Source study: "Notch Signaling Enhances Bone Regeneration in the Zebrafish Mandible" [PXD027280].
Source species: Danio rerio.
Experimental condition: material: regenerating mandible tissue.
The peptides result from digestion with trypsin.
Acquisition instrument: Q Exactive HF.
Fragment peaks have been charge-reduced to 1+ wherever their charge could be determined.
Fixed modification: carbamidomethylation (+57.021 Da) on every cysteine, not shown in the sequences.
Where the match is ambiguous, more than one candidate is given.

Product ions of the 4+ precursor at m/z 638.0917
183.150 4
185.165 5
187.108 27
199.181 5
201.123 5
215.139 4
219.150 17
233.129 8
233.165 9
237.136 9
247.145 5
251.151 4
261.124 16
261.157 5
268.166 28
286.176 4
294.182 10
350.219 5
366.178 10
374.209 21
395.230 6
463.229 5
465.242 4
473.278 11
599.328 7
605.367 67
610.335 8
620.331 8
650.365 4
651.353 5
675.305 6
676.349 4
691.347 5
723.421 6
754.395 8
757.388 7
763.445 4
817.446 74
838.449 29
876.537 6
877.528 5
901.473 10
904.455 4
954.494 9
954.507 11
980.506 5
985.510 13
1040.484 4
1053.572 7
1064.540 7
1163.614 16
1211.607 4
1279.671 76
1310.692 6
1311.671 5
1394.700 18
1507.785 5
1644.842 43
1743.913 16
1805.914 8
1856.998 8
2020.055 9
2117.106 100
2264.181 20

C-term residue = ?
Lysine (K).

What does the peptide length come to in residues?
It contains 22 residues.

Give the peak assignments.
y2 +FK = 294.182, y3 +T = 395.230, y5 +PL = 605.367, y7 +PD = 817.446, y8 +H = 954.507, y9 +V = 1053.572, y11 +PE = 1279.671, y12 +D = 1394.700, y13 +I = 1507.785, y13++ = 754.395, y14 +H = 1644.842, y15 +V = 1743.913, y16 +L = 1856.998, y17 +Y = 2020.055, y18 +P = 2117.106, y19 +F = 2264.181, b2 +VS = 187.108, b3 +V = 286.176, b3-H2O = 268.166, internal-LT = 215.139, internal-VF-CO = 219.150, internal-PY-CO = 233.129, internal-VH = 237.136, internal-VF = 247.145, internal-HI = 251.151, internal-PY = 261.124, internal-LVH = 350.219, internal-HID = 366.178, internal-PYL = 374.209, internal-HIDP = 463.229, internal-PYLV = 473.278, internal-PYLVH = 610.335, internal-PYLVHI = 723.421

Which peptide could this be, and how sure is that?
VSVFPYLVHIDPEVHPDPLTFK, almost certain

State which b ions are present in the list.
b2 and b3.

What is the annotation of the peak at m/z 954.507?
That's y8 at m/z 954.507, in other words the last 8 residues (HPDPLTFK), charge 1+.